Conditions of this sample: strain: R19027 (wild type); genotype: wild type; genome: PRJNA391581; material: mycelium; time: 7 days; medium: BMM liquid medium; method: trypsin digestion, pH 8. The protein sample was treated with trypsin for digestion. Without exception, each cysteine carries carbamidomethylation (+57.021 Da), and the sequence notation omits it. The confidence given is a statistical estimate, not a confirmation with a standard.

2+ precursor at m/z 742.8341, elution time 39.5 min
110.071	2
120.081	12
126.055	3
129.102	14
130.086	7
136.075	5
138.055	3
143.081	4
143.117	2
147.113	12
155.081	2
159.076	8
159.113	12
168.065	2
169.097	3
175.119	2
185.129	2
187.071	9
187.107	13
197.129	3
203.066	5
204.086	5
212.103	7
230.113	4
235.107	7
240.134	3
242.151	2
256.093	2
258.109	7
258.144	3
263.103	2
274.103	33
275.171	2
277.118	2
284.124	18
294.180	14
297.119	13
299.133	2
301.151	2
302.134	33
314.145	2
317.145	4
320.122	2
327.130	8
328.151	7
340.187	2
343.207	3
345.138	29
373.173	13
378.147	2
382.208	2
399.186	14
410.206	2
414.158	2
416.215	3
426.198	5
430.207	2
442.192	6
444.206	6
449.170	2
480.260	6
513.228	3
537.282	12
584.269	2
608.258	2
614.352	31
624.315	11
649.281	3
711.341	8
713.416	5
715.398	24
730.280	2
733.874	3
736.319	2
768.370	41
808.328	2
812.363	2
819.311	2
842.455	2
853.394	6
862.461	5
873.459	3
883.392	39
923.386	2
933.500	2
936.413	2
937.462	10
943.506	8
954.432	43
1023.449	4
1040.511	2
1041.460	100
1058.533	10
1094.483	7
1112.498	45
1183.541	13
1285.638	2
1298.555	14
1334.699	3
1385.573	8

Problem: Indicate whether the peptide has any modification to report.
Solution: No, there is none to report.

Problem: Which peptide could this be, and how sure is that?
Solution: VSDAASADGSSGWFK (very high, 99%)

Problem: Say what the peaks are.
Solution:
mz,ion
1041.460,y10
1112.498,y11
954.432,y9
768.370,y7
883.392,y8
274.103,internal-SDA
302.134,b3
345.138,internal-SDAA
284.124,b3-H2O
1298.555,y13
294.180,y2
129.102,y1-H2O
373.173,b4
1183.541,y12
187.107,b2
159.113,a2
147.113,y1
537.282,y4
120.081,F immonium
624.315,y5
187.071,internal-DA
1385.573,y14
711.341,y6
159.076,internal-AS
1094.483,y11-H2O
258.109,internal-DAA
212.103,internal-AAS-H2O
130.086,y1-NH3
442.192,y8++
480.260,y3
444.206,b5
203.066,internal-SD
426.198,b5-H2O
230.113,internal-AAS
143.081,internal-AA
1023.449,y10-H2O
513.228,b6-H2O
169.097,b2-H2O
416.215,a5
301.151,internal-AASA
256.093,internal-SDA-H2O
584.269,b7-H2O
936.413,y9-H2O
Probably co-isolated: QANLDTEVPLEQK (2+), giving y2 275.171, b3 314.145, y5 614.352, y6 713.416, y7 842.455, y8 943.506, y9 1058.533